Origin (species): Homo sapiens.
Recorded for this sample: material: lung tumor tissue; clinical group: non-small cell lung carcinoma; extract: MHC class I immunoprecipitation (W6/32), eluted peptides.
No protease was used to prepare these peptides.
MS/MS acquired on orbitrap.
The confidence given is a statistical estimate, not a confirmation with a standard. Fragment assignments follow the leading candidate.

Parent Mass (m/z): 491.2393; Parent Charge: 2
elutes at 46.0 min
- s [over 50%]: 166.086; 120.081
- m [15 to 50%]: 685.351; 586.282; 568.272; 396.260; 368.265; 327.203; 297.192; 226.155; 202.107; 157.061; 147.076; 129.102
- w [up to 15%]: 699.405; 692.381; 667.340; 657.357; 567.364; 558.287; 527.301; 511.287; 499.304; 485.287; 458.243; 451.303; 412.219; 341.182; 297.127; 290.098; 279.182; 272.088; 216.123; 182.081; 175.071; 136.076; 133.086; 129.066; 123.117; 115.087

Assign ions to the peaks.
166.086 y1
297.127 y2
692.381 y6
175.071 b2
290.098 b3
586.282 b6
685.351 b7
157.061 b2-H2O
272.088 b3-H2O
568.272 b6-H2O
667.340 b7-H2O
147.076 a2
558.287 a6
657.357 a7
226.155 internal-PK
297.192 internal-PKA
341.182 internal-DPK
396.260 internal-PKAV
412.219 internal-DPKA
527.301 internal-PKAVM
120.081 F immonium

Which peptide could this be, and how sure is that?
* SSDPKAVMF, probability 0.99

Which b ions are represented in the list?
b2, b3, b6 and b7.

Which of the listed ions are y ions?
y1, y2 and y6.

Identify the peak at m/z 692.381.
Identity of m/z 692.381: y6 - the last 6 residues (PKAVMF), charge 1+.